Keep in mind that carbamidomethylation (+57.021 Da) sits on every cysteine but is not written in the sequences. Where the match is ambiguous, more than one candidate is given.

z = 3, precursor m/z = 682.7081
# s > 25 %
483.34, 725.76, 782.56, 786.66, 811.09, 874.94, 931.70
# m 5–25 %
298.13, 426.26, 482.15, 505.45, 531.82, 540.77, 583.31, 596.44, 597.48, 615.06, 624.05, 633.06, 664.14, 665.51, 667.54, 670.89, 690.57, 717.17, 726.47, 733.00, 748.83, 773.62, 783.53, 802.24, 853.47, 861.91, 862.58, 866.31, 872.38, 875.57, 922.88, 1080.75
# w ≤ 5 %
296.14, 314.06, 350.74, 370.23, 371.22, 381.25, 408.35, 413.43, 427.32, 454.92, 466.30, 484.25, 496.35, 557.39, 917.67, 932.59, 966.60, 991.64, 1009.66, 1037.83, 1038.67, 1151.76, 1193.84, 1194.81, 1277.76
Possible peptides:
1. ER(+10)LSPSEVTAIADALGQLR(+10) (99%)
Calculated monoisotopic mass: 2045.1020 Da
Mass error: +0.2 ppm
Intensity explained: 72%
Cleavages seen: 13 of 18
Protein: UPF0435 protein SAV1880 (SAV1880, Q99T01)
Residues the ladder does not order: E1-R2, L3-S4, P5-V8
Marked peaks:
  296.14 b2
  298.13 y2
  381.25 a3
  408.35 y3-H2O
  426.26 y3
  454.92 b8 2+
  466.30 y4-NH3
  483.34 y4
  484.25 y4 isotope
  496.35 b4
  505.45 b9 2+
  531.82 b10-H2O 2+
  540.77 b10 2+
  596.44 y5
  597.48 b11 2+
  624.05 b12-H2O 2+
  633.06 b12 2+
  667.54 y6
  690.57 b13 2+
  717.17 b14-H2O 2+
  725.76 b14 2+
  773.62 b15-H2O 2+
  782.56 y7 or b15 2+
  802.24 b16-H2O 2+
  811.09 b16 2+
  853.47 y8
  874.94 b17 2+
  931.70 b18 2+
  966.60 y9
  991.64 b9-H2O
  1009.66 b9
  1037.83 y10
  1080.75 b10
  1193.84 b11

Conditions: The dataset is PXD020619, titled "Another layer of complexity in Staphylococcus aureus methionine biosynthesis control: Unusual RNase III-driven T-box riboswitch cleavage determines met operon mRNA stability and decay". In terms of species, the sample is from Staphylococcus aureus subsp. aureus str. Newman. Conditions of this sample: strain: Newman; material: cells; medium: chemically defined medium without methionine; treatment: methionine addition after methionine deprivation; dose: 10 mM methionine. Digest: trypsin. Fragments were measured at unit resolution, so match them within 0.5 m/z.